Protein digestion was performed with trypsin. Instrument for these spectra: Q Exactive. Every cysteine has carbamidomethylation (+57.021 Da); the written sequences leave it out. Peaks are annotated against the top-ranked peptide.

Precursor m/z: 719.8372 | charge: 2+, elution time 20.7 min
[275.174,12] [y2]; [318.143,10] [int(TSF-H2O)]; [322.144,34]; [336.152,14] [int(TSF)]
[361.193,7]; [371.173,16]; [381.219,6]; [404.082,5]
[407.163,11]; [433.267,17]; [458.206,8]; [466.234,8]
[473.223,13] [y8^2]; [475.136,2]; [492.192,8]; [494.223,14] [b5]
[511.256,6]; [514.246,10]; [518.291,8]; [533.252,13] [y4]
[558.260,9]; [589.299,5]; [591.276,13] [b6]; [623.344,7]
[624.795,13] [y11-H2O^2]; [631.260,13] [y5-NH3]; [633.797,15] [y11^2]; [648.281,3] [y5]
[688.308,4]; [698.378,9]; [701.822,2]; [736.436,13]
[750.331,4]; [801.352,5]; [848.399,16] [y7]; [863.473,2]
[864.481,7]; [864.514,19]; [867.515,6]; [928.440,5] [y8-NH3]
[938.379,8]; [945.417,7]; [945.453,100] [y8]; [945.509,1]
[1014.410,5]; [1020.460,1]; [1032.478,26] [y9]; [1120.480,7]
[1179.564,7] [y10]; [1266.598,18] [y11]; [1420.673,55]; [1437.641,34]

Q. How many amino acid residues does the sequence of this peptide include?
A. 13 residues long.

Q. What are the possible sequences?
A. ATSFSPVTDEEQK
Conf.: high